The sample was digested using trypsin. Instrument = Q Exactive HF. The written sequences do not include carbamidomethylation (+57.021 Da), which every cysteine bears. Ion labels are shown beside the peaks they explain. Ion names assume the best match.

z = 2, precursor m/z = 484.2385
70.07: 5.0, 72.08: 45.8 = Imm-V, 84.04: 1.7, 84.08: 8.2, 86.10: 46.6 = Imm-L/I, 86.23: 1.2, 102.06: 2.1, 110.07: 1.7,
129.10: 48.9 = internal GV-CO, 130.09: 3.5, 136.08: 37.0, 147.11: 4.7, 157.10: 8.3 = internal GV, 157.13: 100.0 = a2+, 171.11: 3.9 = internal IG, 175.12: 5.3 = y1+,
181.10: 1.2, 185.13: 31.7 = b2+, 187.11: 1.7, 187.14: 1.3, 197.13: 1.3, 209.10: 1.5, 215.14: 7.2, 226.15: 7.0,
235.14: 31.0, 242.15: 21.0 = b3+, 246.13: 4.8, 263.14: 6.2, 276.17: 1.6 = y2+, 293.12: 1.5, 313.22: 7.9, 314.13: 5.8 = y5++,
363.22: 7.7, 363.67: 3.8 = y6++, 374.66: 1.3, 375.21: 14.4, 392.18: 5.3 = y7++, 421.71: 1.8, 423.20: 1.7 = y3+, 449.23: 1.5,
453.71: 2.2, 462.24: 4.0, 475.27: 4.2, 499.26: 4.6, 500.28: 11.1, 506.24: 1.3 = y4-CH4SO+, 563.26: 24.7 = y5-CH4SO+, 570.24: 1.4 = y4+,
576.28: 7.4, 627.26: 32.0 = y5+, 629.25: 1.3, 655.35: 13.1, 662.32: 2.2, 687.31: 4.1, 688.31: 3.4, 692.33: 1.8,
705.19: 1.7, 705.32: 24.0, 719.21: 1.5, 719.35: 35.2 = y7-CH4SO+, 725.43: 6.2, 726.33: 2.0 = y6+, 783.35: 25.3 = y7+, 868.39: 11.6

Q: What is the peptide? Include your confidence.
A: AIGVGM[Oxidation]M[Oxidation]TR (firm)

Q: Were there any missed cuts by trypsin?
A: Count: 0.

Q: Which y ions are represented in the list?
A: y1, y2, y3, y4, y5, y6 and y7.